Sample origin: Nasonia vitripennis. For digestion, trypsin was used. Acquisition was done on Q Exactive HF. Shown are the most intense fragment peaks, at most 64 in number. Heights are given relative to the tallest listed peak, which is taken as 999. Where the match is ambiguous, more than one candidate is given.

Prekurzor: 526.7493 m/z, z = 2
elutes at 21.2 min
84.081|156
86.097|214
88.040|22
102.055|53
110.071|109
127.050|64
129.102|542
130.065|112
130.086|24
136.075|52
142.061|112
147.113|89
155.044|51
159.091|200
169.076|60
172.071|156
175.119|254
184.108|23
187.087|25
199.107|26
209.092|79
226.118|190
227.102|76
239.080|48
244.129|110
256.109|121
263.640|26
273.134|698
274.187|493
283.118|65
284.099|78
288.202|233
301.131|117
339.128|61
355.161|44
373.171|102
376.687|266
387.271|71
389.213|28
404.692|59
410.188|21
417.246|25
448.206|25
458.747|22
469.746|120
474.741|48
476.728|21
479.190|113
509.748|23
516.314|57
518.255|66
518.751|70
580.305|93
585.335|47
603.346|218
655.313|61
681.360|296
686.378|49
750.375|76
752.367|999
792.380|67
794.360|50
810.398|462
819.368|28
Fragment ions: 175.119 is y1 +R; 274.187 is y2 +V; 389.213 is y3 +D; 263.640 is y4++ +H; 655.313 is y5 +E; 752.367 is y6 +P; 376.687 is y6++; 301.131 is b2 +NW; 283.118 is b2-H2O; 284.099 is b2-NH3; 273.134 is a2; 199.107 is int PE-CO; 209.092 is int PE-H2O; 227.102 is int PE; 479.190 is int PEHD; 88.040 is imm. D; 102.055 is imm. E; 110.071 is imm. H; 159.091 is imm. W
Best match: NWPEHDVR [99%]
Modified residues: none; Calculated mass: 1051.4835 Da; Mass error: +0.5 ppm; Cleavages seen: 6 of 7